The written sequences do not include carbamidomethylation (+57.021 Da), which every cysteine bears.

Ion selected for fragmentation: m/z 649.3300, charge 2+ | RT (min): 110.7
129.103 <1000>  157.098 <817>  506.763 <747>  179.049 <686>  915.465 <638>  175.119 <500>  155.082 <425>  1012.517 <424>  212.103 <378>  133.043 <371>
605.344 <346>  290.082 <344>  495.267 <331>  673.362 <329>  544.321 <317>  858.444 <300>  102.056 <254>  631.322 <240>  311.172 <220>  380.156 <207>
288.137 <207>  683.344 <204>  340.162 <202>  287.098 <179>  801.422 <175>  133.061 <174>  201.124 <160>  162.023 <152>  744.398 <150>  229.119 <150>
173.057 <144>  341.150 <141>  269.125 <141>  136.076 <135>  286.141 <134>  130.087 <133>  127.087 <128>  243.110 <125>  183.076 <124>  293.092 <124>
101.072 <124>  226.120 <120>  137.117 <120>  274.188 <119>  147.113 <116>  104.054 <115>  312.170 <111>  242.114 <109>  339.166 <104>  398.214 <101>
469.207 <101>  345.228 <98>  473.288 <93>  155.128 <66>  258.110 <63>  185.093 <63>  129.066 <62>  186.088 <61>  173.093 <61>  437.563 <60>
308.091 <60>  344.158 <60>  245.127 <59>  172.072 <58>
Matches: {"[Carbamyl]-LEPGGGAEAQAVR": 0.99}
PTMs: carbamylation on the N-terminus
Calculated monoisotopic mass: 1296.6422 Da
Error: +2.5 ppm
Intensity explained: 57%
Source protein: Filamin-C (FLNC, Q14315)
Observed mass: 1296.645 Da
Peak assignments: 101.07 -> imm(Q); 102.06 -> imm(E); 127.09 -> int(PG-CO); 129.07 -> int(GA); 129.10 -> a1; 155.08 -> int(PG); 157.10 -> b1; 172.07 -> int(GGG); 175.12 -> y1; 186.09 -> int(GGA); 212.10 -> int(PGG); 243.11 -> int(GGGA); 258.11 -> int(GAE); 269.13 -> int(PGGG); 274.19 -> y2; 286.14 -> b2; 340.16 -> int(PGGGA); 345.23 -> y3; 469.21 -> int(PGGGAE); 473.29 -> y4; 506.76 -> y11²⁺; 544.32 -> y5; 673.36 -> y6; 744.40 -> y7; 801.42 -> y8; 858.44 -> y9; 915.47 -> y10; 1012.52 -> y11

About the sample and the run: The sample was sourced from Homo sapiens. Sample conditions: material: eutopic endometrial stromal cells; method: SILAC spike-in standard, Q Exactive LC-MS/MS. Proteins were subjected to digestion with trypsin. Frag. method: HCD.